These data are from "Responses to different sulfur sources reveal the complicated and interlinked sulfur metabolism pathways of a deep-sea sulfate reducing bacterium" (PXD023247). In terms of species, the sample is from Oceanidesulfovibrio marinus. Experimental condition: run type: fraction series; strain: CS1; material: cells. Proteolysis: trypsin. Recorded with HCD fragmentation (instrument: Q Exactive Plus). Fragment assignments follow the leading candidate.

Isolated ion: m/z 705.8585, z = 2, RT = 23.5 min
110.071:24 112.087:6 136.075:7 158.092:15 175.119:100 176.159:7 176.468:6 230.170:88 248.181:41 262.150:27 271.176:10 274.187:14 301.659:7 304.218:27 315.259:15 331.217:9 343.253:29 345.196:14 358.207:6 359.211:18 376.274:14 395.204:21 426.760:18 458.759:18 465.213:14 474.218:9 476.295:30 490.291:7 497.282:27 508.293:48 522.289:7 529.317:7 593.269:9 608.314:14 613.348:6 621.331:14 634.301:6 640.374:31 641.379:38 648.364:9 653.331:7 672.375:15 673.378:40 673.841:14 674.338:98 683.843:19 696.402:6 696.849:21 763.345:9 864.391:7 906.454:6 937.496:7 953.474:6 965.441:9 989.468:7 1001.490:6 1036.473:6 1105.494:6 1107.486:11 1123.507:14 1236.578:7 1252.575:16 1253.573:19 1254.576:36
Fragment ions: [(175.119, "y1 +R"), (648.364, "y6"), (906.454, "y8 +EE"), (634.301, "b3 +[+229.1629]-GW[+31.9898]E"), (763.345, "b4 +E"), (864.391, "b5 +T"), (965.441, "b6 +T"), (1036.473, "b7 +A"), (1123.507, "b8 +S"), (1236.578, "b9 +L"), (158.092, "y1-NH3"), (271.176, "y2-NH3"), (358.207, "y3-NH3"), (1107.486, "y9-NH3"), (1105.494, "b8-H2O"), (696.849, "p-H2O^2"), (112.087, "immonium R-NH3"), (230.170, "intact tag")]
Best match: [+229.1629]-GW[+31.9898]EETTASLR, probable, 90%
Modifications: a TMT 6/10/11-plex tag on the N-terminus and dioxidation on W2
Formula: C57[13C]4H96N15[15N]O22
Precursor mass error: +2.5 ppm
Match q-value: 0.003
Protein: 5-methyltetrahydropteroyltriglutamate--homocysteine methyltransferase (metE, A0ABX6NJU3)
Residues: 738-747
Precursor neutral mass: 1409.702 Da
Stretches of unproven order: G1-W2